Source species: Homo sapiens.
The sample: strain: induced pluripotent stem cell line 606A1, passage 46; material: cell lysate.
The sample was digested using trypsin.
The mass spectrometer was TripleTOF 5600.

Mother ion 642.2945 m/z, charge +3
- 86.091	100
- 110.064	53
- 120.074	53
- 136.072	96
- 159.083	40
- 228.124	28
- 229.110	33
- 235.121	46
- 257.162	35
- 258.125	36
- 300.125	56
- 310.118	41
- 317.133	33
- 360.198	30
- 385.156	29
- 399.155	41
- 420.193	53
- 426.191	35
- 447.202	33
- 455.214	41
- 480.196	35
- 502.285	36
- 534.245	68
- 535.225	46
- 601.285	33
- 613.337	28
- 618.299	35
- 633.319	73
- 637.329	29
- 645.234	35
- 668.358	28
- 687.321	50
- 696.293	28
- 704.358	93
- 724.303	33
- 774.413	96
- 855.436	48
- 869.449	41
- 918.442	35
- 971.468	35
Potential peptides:
  NGQFNYPWDVAVNSEGK: 90%
PTMs: none | Explained intensity: 26% | Backbone bonds with an ion: 7 of 16 | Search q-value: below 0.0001 | Neutral mass: 1923.862 Da
Ion assignments:
mz,ion
300.13,b3
447.20,b4
534.25,y5
601.29,y11(2+)
633.32,y6
687.32,y7-NH3
704.36,y7
724.30,b6
918.44,y9